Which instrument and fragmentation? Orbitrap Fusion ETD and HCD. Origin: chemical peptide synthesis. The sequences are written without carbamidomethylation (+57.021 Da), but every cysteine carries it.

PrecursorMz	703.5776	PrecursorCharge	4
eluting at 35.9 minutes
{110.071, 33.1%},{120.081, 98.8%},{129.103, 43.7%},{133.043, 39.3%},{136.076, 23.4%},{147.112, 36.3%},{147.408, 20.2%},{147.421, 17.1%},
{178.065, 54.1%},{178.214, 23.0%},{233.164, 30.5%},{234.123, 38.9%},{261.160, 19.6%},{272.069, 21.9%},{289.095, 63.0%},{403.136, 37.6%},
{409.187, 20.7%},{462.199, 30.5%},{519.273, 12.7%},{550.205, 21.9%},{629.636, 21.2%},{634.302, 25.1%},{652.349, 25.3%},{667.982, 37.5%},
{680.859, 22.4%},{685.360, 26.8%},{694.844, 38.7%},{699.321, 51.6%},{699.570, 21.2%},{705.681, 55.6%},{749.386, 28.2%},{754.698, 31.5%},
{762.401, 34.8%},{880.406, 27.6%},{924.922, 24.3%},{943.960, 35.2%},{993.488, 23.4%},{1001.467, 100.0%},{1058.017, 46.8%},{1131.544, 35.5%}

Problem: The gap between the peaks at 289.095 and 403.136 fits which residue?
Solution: Between the peaks lies a gap of 114.041, matching asparagine (N), for which the residue mass is 114.043.

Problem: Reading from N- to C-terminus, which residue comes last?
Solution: Lysine [K].

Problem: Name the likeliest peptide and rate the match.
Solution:
#1 CQNFFIDSCAAHGPPTFVKDSAVDK, probability 99%

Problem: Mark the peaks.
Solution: 147.112 [y1], 519.273 [y5], 634.302 [y6], 762.401 [y7], 652.349 [y12^2], 680.859 [y13^2], 749.386 [y14^2], 943.960 [y18^2], 629.636 [y18^3], 1001.467 [y19^2], 667.982 [y19^3], 1058.017 [y20^2], 705.681 [y20^3], 1131.544 [y21^2], 754.698 [y21^3], 289.095 [b2], 403.136 [b3], 550.205 [b4], 129.103 [y1-H2O], 272.069 [b2-NH3], 133.043 [a1], 699.321 [p-NH3^4], 233.164 [int FI-CO], 261.160 [int FI], 409.187 [int NFF], 110.071 [immonium H], 120.081 [immonium F], 699.570 [p-NH3^4 M+1]

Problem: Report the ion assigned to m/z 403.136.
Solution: At m/z 403.136: b3, corresponding to the first 3 residues (CQN), charge 1+.

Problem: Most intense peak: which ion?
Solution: The peak at m/z 1001.467 is the ion y19^2, which here means the last 19 residues (DSCAAHGPPTFVKDSAVDK), charge 2+.

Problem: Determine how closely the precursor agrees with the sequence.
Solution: The calculated m/z equals 703.5771; accordingly, the error equals +0.7 ppm.

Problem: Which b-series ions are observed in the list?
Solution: b2, b3 and b4.